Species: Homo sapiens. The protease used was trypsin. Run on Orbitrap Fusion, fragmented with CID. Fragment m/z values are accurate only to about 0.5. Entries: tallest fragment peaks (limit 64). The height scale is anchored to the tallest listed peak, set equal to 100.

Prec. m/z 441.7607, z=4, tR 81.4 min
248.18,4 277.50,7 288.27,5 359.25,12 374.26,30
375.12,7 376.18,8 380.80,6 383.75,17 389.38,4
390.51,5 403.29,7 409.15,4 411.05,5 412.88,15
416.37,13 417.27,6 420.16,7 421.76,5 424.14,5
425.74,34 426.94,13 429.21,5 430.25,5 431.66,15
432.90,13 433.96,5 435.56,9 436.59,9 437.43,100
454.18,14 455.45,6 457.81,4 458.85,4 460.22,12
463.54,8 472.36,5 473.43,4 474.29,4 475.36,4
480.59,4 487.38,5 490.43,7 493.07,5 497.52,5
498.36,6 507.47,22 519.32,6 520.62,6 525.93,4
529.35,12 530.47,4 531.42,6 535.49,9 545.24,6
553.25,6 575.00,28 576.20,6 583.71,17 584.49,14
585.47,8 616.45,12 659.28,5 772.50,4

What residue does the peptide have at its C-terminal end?
Residue: arginine (R).

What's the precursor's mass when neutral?
Evaluating 4 × (m/z − 1.00728) gives 1763.014 Da.

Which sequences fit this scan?
(+229.16)-IRPQTWHSGIALR, probability 95%

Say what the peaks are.
288.27 (y2), 359.25 (y3), 472.36 (y4), 529.35 (y5), 616.45 (y6), 575.00 (b7++), 383.75 (b7+++), 425.74 (b9-H2O+++), 437.43 (precursor-H2O++++), 530.47 (y5 13C)

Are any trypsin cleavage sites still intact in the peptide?
None were missed.